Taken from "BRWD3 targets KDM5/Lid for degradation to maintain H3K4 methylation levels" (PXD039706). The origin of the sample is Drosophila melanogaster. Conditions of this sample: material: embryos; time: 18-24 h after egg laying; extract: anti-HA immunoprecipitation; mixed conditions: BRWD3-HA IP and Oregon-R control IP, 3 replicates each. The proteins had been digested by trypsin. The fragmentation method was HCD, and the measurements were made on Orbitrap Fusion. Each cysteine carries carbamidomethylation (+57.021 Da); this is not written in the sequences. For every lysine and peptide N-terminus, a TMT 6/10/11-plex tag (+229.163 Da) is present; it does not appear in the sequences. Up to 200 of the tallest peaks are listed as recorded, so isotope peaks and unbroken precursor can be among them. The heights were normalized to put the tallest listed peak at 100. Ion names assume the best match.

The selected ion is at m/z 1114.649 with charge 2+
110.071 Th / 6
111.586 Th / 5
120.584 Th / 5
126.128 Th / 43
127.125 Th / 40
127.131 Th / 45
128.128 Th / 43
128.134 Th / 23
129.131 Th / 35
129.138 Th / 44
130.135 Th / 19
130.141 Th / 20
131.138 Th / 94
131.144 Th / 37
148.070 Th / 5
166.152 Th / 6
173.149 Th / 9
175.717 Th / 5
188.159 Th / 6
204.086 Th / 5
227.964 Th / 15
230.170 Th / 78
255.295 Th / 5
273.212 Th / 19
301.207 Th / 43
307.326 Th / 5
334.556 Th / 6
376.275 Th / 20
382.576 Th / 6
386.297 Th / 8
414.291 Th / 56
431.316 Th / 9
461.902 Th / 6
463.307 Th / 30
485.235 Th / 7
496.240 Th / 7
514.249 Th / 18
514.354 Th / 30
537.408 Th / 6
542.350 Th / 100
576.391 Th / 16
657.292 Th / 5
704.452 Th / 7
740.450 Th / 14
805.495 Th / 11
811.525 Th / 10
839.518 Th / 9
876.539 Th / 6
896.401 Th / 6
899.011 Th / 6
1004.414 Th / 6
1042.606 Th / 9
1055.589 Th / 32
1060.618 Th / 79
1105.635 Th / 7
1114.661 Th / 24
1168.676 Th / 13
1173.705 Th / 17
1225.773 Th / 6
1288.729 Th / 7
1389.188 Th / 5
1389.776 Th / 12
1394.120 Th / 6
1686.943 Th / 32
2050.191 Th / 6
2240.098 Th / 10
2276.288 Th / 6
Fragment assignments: 126.13 is reporter ion | 127.13 is reporter ion | 127.13 is reporter ion | 128.13 is reporter ion | 128.13 is reporter ion | 129.13 is reporter ion | 129.14 is reporter ion | 130.14 is reporter ion | 130.14 is reporter ion | 131.14 is reporter ion | 131.14 is reporter ion | 230.17 is intact tag | 273.21 is a1 | 301.21 is b1 | 376.28 is y1 | 386.30 is a2 | 414.29 is b2 | 463.31 is y2 | 485.24 is internal PSATQ | 514.25 is internal PTVTD | 514.35 is a3 | 542.35 is b3 | 576.39 is y3 | 704.45 is y4 | 740.45 is b5 | 805.50 is y5 | 811.53 is a6 | 839.52 is b6 | 876.54 is y6 | 1042.61 is y8-H2O | 1055.59 is b8 | 1060.62 is y8 | 1105.64 is parent-H2O^2 | 1168.68 is b9 | 1173.71 is y9 | 1288.73 is y10 | 1389.78 is y11 | 1686.94 is y14
Possible identities:
  ALQPTVTDIPSATQLSK, secure, 99%
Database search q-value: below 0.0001
Measured neutral mass: 2227.283 Da